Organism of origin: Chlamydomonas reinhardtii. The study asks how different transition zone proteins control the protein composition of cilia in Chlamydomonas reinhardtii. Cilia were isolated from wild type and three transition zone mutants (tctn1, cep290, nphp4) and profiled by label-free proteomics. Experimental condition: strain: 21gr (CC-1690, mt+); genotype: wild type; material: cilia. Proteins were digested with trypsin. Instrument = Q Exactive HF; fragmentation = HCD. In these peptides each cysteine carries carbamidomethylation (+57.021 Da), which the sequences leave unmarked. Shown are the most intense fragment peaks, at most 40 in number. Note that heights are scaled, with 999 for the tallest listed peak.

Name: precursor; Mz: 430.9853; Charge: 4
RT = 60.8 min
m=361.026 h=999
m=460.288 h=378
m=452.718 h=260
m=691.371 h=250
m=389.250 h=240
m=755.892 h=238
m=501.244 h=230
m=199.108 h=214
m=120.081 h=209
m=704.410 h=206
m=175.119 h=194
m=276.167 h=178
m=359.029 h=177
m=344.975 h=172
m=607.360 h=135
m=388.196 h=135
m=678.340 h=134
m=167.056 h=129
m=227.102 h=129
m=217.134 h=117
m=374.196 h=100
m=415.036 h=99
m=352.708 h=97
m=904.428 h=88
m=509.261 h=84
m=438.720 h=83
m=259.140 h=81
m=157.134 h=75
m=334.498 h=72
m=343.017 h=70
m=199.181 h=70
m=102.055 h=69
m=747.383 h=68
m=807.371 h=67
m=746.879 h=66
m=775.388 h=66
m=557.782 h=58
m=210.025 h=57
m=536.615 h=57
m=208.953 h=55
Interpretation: LPEASRPHEPFALTR
Estimated probability: 0.99
Formula: C77H121N23O22
Theoretical neutral mass: 1719.9057 Da
Precursor mass error: +3.7 ppm
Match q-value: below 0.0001
From protein: Cilia- and flagella-associated protein 61 (CFAP61, A8IF44)
Ions assigned:
imm. E	102.055
imm. F	120.081
y(1)	175.119
int. PE-CO	199.108
int. PE	227.102
y(2)-NH3	259.140
y(2)	276.167
y(6)++	352.708
y(3)	389.250
y(4)	460.288
b(9)++	509.261
y(14)+++	536.615
b(10)++	557.782
y(5)	607.360
y(12)++	691.371
y(6)	704.410
y(13)-NH3++	747.383
y(13)++	755.892